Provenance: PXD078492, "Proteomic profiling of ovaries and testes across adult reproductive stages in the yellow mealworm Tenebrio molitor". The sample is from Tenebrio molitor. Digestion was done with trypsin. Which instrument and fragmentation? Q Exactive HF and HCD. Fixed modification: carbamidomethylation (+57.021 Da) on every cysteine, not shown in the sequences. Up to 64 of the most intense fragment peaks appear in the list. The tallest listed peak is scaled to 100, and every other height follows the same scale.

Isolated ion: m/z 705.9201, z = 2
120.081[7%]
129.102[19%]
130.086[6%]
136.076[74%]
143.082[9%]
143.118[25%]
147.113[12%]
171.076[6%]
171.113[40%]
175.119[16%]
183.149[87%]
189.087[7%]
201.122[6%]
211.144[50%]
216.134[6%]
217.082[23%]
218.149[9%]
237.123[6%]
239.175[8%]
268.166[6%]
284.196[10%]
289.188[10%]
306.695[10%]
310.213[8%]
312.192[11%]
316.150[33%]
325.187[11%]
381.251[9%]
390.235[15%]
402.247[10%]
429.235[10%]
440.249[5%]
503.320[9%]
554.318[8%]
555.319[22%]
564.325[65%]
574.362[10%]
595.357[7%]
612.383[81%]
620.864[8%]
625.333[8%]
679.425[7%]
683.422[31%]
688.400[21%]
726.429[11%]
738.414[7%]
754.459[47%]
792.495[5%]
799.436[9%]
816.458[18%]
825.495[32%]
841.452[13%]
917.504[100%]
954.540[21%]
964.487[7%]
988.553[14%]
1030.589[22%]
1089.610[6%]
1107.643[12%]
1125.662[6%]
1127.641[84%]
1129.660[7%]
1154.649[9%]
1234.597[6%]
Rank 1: GLLPITQNALTAAK
How sure: secure, 99%
PTMs: none; Theoretical neutral mass: 1409.8242 Da; Explained intensity: 43%; Bonds covered: 12 of 13; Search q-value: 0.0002; Protein match: Uncharacterized protein (GEV33_002357, A0A8J6LIT0); Protein's organism: Tenebrio molitor; Residues whose order the peaks leave open: G1-L2
Marked peaks: y1-H2O+ 129.102; y1-NH3+ 130.086; a2+ 143.118; y1+ 147.113; b2+ 171.113; y2-NH3+ 201.122; y2+ 218.149; b3+ 284.196; y3+ 289.188; int PIT 312.192; b4+ 381.251; y4+ 390.235; int PITQ 440.249; y5+ 503.320; y11-H2O++ 555.319; y11++ 564.325; y6+ 574.362; y12++ 620.864; int PITQNA 625.333; y7+ 688.400; y8-NH3+ 799.436; y8+ 816.458; y9+ 917.504; y10+ 1030.589; y11+ 1127.641